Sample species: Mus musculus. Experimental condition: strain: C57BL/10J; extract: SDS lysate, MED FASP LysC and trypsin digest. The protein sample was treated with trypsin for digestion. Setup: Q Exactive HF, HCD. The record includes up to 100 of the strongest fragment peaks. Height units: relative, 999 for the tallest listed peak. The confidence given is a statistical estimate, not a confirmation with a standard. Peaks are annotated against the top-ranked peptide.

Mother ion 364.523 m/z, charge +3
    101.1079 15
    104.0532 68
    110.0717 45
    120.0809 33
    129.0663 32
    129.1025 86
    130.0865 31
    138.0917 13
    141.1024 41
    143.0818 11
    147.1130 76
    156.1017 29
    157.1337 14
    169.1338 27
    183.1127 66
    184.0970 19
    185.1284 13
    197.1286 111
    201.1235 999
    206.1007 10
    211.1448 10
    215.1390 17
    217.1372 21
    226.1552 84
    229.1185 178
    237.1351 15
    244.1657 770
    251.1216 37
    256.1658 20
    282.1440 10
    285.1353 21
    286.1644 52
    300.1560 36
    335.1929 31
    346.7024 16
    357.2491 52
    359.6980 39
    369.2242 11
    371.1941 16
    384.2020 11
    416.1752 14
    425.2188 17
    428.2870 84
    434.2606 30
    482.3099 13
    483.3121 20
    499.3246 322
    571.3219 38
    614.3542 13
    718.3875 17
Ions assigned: 147.11 [y1 +K], 335.19 [y3 +ST], 434.26 [y4 +V], 571.32 [y5 +H], 286.16 [y5^2], 718.39 [y6 +F], 359.70 [y6^2], 425.22 [y7^2 +M], 129.10 [y1-H2O], 130.09 [y1-NH3], 215.14 [a2], 101.11 [K immonium], 104.05 [M immonium], 110.07 [H immonium], 120.08 [F immonium]
Ranked matches: {"EIMFHVSTK": "90%"}
Modified residues: none | Molecular formula: C49H78N12O14S | Theoretical neutral mass: 1090.5481 Da | Observed mass: 1090.547 Da | Order taken from the database: E1-I2, S7-T8
Probably co-isolated: DLAAIPK/2 at m/z 364.22, with 229.12 [b2], 244.17 [y2], 300.16 [b3], 357.25 [y3], 371.19 [b4], 428.29 [y4], 499.32 [y5]